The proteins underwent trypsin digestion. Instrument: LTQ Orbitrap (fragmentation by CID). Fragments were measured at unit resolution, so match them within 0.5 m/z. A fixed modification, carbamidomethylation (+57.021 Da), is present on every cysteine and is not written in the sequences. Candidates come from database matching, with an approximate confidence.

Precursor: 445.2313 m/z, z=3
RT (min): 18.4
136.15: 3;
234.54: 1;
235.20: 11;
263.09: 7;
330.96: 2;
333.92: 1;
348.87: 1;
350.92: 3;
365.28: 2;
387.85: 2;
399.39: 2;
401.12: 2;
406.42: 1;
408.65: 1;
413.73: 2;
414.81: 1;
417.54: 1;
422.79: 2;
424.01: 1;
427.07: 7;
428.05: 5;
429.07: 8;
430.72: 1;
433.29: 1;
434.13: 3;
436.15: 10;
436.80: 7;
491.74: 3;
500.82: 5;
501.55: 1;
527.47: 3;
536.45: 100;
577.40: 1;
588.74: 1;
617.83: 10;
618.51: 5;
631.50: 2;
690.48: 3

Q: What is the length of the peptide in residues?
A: It has 13 residues.

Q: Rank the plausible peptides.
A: VYAEAATHAVSSK
Match probability: 99%

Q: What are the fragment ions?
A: 136.15 is immonium Y; 235.20 is a2; 263.09 is b2; 436.15 is y9++; 491.74 is y10-H2O++; 500.82 is y10++; 527.47 is y11-H2O++; 536.45 is y11++; 617.83 is y12++